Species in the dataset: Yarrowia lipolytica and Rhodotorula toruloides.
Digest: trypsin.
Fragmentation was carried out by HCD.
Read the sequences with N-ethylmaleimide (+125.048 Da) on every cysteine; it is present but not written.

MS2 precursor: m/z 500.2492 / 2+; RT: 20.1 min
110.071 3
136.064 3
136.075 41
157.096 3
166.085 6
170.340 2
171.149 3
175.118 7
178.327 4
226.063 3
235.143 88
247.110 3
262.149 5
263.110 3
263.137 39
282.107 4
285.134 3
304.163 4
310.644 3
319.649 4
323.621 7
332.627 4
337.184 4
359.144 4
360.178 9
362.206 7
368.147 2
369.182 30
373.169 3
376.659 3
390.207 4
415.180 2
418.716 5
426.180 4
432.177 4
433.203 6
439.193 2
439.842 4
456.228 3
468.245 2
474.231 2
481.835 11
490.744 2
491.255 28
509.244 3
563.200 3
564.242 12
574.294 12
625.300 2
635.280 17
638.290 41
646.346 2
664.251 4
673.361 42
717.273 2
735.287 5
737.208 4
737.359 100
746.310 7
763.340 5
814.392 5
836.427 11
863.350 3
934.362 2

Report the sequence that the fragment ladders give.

Since the precursor at m/z 500.2492 has charge 2+, its neutral mass is 998.484 Da.

The y ions, taken from the C-terminus, build up from water plus a proton (19.018):
y1 175.118: +156.100 = R
y2 262.149: +87.031 = S
y3 390.207: +128.058 = Q
y4 491.255: +101.048 = T
y5 638.290: +147.035 = M(+15.99)
y6 737.359: +99.069 = V
y7 836.427: +99.068 = V
How far from the last y ion to MH+? 163.06 = Y

Here is the b series, read from the N-terminus and starting from a proton (1.007):
b2 263.137: +262.130 = a gap consistent with V + Y
b3 362.206: +99.069 = V
b4 509.244: +147.038 = M(+15.99)

Matched peptide: YVVM[Oxidation]TQSR. Calculated mass: 998.486 Da.

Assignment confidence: 0.99
Fragment assignments: 175.118 (y_1+) | 262.149 (y_2+) | 390.207 (y_3+) | 491.255 (y_4+) | 638.290 (y_5+) | 319.649 (y_5++) | 737.359 (y_6+) | 369.182 (y_6++) | 836.427 (y_7+) | 418.716 (y_7++) | 263.137 (b_2+) | 362.206 (b_3+) | 509.244 (b_4+) | 474.231 (y_4-NH3+) | 574.294 (y_5-CH4SO+) | 310.644 (y_5-H2O++) | 673.361 (y_6-CH4SO+) | 337.184 (y_6-CH4SO++) | 360.178 (y_6-H2O++) | 235.143 (a_2+) | 468.245 (p-CH4SO++) | 247.110 (internal VM[Oxidation]) | 136.075 (imm. Y)